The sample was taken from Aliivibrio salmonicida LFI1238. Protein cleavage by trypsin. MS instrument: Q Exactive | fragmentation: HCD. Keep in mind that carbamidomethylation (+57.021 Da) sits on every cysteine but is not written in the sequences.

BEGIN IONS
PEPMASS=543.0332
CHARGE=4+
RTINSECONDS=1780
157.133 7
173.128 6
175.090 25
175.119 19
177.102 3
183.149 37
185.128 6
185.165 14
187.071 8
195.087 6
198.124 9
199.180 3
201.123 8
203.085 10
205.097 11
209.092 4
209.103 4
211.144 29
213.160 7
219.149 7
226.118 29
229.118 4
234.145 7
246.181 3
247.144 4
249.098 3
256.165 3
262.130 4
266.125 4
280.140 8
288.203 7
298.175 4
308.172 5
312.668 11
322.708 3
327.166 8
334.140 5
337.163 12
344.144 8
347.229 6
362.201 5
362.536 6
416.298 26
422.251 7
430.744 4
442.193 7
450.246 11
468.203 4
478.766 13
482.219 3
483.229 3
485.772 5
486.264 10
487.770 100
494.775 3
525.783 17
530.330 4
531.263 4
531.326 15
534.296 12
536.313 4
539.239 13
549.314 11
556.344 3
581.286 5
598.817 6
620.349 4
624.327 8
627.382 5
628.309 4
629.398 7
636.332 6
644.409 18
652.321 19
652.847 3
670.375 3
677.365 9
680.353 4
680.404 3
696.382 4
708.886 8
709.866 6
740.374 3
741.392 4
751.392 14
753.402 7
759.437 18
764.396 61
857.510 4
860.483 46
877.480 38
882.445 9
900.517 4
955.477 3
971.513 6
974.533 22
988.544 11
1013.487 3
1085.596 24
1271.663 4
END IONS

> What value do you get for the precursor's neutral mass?
It is 2168.104 Da, since (m/z − 1.00728) × 4 gives that value.

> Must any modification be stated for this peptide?
The answer is no.

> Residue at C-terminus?
R, arginine.

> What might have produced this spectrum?
  AMAAHGIVFGEPQTDIDKIR (almost certain, 99%)

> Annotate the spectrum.
y1 (175.12) | y2 (288.20) | y3 (416.30) | y4 (531.33) | y5 (644.41) | y5^2 (322.71) | y6 (759.44) | y7 (860.48) | y7^2 (430.74) | y8 (988.54) | y8^2 (494.78) | y9 (1085.60) | y9^3 (362.54) | y11 (1271.66) | y11^2 (636.33) | y12^2 (709.87) | b2 (203.09) | b5 (482.22) | b6 (539.24) | b7 (652.32) | b8 (751.39) | b10 (955.48) | y5-17 (627.38) | y8-17 (971.51) | y8-18^2 (485.77) | y8-17^2 (486.26) | y9-18^2 (534.30) | y10-18^2 (598.82) | a2 (175.09) | a7 (624.33) | AHG internal (266.13) | AAH internal (280.14) | HGI internal (308.17) | PQT internal (327.17) | FGE internal (334.14) | AAHG internal (337.16) | DID internal (344.14) | PQTD internal (442.19)

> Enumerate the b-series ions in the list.
b2, b5, b6, b7, b8 and b10.

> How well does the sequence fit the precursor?
Expected m/z 543.0335; deviation -0.5 ppm.